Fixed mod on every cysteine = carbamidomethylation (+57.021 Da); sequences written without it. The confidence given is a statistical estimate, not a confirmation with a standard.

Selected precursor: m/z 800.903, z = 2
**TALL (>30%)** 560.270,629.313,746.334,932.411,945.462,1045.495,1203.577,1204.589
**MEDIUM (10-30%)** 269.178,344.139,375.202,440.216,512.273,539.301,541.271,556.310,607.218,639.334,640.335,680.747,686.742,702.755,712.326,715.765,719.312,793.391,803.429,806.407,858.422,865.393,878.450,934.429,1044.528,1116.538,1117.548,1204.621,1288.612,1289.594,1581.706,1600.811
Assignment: LGVQSAIWGEYYSK - very high, 99%
Theoretical neutral mass: 1599.7933 Da
Cleavages seen: 7 of 13
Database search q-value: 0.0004
Neutral mass: 1599.791 Da
Residues whose order the peaks leave open: L1-Q4, G9-E10, Y12-K14
Peak annotations:
m/z 1204.589: b11
m/z 1203.577: y10
m/z 746.334: y6
m/z 1045.495: y8
m/z 932.411: y7
m/z 560.270: y4
m/z 556.310: b6
m/z 1117.548: y9+i
m/z 1116.538: y9

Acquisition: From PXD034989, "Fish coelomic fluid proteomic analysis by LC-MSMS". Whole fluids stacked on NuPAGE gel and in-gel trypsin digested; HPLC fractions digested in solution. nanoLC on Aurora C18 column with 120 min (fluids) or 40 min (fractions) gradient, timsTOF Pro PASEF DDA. Digestion protease: trypsin. The data come from timsTOF Pro.